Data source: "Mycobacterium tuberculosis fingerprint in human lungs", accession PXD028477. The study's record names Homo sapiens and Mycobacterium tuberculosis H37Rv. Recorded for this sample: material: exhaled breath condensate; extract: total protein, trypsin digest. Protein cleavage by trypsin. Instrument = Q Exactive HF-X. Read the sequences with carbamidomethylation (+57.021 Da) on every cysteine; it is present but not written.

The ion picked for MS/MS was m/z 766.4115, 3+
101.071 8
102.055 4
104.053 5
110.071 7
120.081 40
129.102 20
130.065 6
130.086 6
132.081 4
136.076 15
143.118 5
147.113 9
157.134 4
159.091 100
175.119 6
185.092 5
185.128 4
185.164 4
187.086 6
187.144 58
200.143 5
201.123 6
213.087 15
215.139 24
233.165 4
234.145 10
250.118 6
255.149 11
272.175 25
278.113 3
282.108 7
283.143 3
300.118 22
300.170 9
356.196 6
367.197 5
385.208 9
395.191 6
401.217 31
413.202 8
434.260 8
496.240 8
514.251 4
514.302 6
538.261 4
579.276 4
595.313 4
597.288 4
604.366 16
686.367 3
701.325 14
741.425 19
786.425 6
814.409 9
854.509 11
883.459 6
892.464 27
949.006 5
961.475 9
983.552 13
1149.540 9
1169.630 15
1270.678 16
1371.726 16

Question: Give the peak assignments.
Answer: immonium E at 102.06; immonium H at 110.07; y1-H2O at 129.10; y1-NH3 at 130.09; y1 at 147.11; immonium W at 159.09; internal PD-CO at 185.09; a2 at 187.14; internal SL at 201.12; internal PD at 213.09; b2 at 215.14; y2 at 234.15; internal LW-CO at 272.18; internal PDS-H2O at 282.11; internal PDS at 300.12; internal LW at 300.17; b3 at 401.22; internal LPDS at 413.20; y4 at 434.26; internal PDSLT at 514.25; b4 at 514.30; y6 at 604.37; y12(2+) at 686.37; y7 at 741.43; y14(2+) at 786.43; y8 at 854.51; y16-H2O(2+) at 883.46; y16(2+) at 892.46; y17(2+) at 949.01; y9 at 983.55; y10 at 1169.63; y11 at 1270.68; y12 at 1371.73

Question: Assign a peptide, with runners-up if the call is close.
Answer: TLWLPDSLTTWEIHGLSLSK 99%

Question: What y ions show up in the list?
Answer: y1, y2, y4, y6, y7, y8, y9, y10, y11, y12, y14, y16 and y17.

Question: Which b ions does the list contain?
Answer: b2, b3 and b4.